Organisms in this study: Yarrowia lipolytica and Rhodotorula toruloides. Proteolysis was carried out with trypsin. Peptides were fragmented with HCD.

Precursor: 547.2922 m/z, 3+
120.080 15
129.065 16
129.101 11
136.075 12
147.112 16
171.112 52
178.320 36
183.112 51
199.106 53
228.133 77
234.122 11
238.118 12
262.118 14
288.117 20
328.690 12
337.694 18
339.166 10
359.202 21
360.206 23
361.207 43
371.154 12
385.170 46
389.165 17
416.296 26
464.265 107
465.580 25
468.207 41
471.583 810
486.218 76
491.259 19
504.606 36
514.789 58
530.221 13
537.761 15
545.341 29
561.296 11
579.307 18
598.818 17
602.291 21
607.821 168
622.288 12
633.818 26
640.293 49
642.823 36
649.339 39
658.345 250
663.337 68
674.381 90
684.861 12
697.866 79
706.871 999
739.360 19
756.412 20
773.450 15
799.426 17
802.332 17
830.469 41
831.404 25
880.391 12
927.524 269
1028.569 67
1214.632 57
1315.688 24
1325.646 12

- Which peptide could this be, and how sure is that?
  GAVPTGETPGVEELRK
Probability correct: 0.99

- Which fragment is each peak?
  147.11 is y1; 416.30 is y3; 545.34 is y4; 674.38 is y5; 337.69 is y5^2+; 773.45 is y6; 830.47 is y7; 927.52 is y8; 464.27 is y8^2+; 1028.57 is y9; 514.79 is y9^2+; 579.31 is y10^2+; 1214.63 is y11; 607.82 is y11^2+; 1315.69 is y12; 658.35 is y12^2+; 706.87 is y13^2+; 471.58 is y13^3+; 756.41 is y14^2+; 504.61 is y14^3+; 129.07 is b2; 228.13 is b3; 129.10 is y1-H2O; 328.69 is y5-H2O^2+; 598.82 is y11-H2O^2+; 649.34 is y12-H2O^2+; 697.87 is y13-H2O^2+; 171.11 is AV internal; 199.11 is PT internal; 288.12 is TGE internal; 385.17 is PTGE internal; 389.17 is TGET internal; 486.22 is PTGET internal